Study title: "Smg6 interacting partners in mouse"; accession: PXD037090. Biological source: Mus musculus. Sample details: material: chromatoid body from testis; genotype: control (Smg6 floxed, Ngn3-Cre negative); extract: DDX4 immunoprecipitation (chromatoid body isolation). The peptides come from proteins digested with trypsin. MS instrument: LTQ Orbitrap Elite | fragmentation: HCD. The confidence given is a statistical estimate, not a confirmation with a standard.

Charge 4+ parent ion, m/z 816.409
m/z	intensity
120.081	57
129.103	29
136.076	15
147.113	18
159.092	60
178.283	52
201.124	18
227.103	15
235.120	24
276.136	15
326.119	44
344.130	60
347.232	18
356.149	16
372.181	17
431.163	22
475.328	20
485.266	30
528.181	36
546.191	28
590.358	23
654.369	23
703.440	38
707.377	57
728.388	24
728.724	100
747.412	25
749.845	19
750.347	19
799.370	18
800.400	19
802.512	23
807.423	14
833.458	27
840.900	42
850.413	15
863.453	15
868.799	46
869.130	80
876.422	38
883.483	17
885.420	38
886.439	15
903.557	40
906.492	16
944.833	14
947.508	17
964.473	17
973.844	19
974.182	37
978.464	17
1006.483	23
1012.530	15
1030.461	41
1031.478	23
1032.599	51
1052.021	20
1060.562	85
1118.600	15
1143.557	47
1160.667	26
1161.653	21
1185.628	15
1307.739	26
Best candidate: C[Pyro-carbamidomethyl]SLSDIPHHIPEEVTAWFQETVLDKSLK
Posterior probability: 70%
Alternative assignments: none
Observed mass: 3261.607 Da
Assignments:
immonium F 120.08
y1-H2O 129.10
y1 147.11
immonium W 159.09
internal SL 201.12
internal PE 227.10
internal PH 235.12
internal FQ 276.14
b3-H2O 326.12
b3 344.13
y3 347.23
internal PEE 356.15
internal PHH 372.18
b4 431.16
y4 475.33
internal IPHH 485.27
b5-H2O 528.18
b5 546.19
y5 590.36
y11++ 654.37
y6 703.44
y18+++ 707.38
y12++ 747.41
b13++ 749.85
b13++ isotope 750.35
b14++ 799.37
y7 802.51
y14++ 833.46
b15-H2O++ 840.90
y22+++ 868.80
y22+++ isotope 869.13
b16-H2O++ 876.42
b16++ 885.42
y8 903.56
y23+++ 906.49
y24+++ 944.83
y16++ 947.51
y25+++ 973.84
y25+++ isotope 974.18
b17++ 978.46
b9 1030.46
y9 1032.60
y18++ 1060.56
y10 1160.67
y20++ 1185.63
y11 1307.74